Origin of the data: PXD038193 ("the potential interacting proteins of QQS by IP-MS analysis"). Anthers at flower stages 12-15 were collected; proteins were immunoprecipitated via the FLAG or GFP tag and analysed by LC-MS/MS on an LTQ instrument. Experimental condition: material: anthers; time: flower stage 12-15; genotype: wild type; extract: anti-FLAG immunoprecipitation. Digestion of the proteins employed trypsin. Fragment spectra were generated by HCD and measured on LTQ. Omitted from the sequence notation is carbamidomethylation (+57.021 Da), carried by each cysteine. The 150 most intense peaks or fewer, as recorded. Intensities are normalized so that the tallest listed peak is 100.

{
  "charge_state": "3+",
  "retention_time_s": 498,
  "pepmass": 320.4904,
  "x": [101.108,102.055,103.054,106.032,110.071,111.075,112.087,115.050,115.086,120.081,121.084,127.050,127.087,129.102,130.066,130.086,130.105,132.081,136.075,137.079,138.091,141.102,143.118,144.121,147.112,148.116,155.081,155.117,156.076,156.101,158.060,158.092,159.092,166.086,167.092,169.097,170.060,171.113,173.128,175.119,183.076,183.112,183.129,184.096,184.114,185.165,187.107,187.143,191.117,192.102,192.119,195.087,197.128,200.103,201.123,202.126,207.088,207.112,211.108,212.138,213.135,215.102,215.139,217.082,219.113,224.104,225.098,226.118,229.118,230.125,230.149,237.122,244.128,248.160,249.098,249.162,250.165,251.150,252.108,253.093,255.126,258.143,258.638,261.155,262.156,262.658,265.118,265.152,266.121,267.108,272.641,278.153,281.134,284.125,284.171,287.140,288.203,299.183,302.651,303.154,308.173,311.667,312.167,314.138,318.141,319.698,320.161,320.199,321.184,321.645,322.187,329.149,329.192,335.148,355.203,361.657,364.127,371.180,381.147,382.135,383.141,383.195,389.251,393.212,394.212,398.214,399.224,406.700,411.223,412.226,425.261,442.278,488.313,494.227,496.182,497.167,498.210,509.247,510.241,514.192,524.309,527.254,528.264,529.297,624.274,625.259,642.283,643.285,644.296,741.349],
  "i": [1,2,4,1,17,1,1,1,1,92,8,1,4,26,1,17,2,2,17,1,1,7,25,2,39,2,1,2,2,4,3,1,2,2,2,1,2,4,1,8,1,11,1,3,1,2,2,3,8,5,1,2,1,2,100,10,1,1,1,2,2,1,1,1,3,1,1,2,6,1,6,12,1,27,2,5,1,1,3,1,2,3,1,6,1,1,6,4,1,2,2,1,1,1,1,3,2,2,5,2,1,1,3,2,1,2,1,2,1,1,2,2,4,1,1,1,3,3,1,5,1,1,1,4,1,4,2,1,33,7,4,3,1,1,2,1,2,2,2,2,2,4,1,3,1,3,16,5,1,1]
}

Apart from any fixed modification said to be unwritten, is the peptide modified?
Nope.

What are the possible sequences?
FAVDEHNK [almost certain]

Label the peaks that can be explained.
ion	m/z
y_1	147.112
y_2	261.155
y_3	398.214
y_4	527.254
y_5	642.283
y_6	741.349
y_6^2+	371.180
y_7^2+	406.700
b_2	219.113
y_1-H2O	129.102
y_1-NH3	130.086
y_2-NH3	244.128
y_4-H2O	509.247
y_4-H2O^2+	255.126
y_5-H2O	624.274
y_5-NH3	625.259
a_2	191.117
internal-DEH-H2O	364.127
internal-DEH	382.135
immonium K	101.108
immonium E	102.055
immonium H	110.071
immonium F	120.081
immonium H isotope	111.075
immonium F isotope	121.084
y_1-H2O isotope	130.105
y_1 isotope	148.116
a_2 isotope	192.119
y_2 isotope	262.156
internal-DEH isotope	383.141
y_5 isotope	643.285

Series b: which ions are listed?
b2.

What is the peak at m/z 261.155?
The ion at m/z 261.155 is y_2, corresponding to the last 2 residues (NK), charge 1+.

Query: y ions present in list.
y1, y2, y3, y4, y5, y6 and y7.